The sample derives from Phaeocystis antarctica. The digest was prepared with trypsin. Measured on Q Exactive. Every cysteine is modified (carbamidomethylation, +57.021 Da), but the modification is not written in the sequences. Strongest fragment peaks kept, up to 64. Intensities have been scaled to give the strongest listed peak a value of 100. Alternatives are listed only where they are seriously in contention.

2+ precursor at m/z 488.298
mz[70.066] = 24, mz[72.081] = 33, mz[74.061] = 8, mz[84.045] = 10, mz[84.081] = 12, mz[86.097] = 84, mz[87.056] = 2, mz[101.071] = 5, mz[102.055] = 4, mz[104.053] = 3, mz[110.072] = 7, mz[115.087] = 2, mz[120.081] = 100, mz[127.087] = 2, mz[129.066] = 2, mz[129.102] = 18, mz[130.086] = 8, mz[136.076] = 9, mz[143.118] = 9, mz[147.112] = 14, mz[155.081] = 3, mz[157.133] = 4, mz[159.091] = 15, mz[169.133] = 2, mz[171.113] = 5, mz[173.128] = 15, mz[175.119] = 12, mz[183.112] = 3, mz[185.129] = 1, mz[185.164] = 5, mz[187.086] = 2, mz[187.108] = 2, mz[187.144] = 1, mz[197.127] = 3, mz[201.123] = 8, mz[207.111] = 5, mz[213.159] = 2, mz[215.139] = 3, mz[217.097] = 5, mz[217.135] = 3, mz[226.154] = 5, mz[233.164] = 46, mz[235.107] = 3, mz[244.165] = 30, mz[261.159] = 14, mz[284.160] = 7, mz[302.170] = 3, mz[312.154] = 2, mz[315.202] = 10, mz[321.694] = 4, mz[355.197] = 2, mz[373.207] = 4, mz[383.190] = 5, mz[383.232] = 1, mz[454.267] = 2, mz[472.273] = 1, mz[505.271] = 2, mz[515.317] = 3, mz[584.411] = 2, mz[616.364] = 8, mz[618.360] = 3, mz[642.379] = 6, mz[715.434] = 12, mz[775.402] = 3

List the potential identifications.
1. FLVTTVAPK (confidence 99%)

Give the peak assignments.
m/z 120.081: F immonium
m/z 86.097: L/I immonium
m/z 233.164: a2
m/z 72.081: V immonium
m/z 244.165: y2
m/z 70.066: P immonium
m/z 129.102: y1-H2O
m/z 173.128: internal-VT-CO
m/z 261.159: b2
m/z 147.112: y1
m/z 84.081: K-NH3 immonium
m/z 715.434: y7
m/z 315.202: y3
m/z 143.118: internal-VA-CO
m/z 130.086: y1-NH3
m/z 74.061: T immonium
m/z 616.364: y6
m/z 201.123: internal-VT
m/z 284.160: internal-VTT-H2O
m/z 226.154: y2-H2O
m/z 171.113: internal-VA
m/z 185.164: internal-LV-CO
m/z 373.207: internal-TTVA
m/z 515.317: y5
m/z 302.170: internal-VTT
m/z 183.112: internal-VT-H2O
m/z 213.159: internal-LV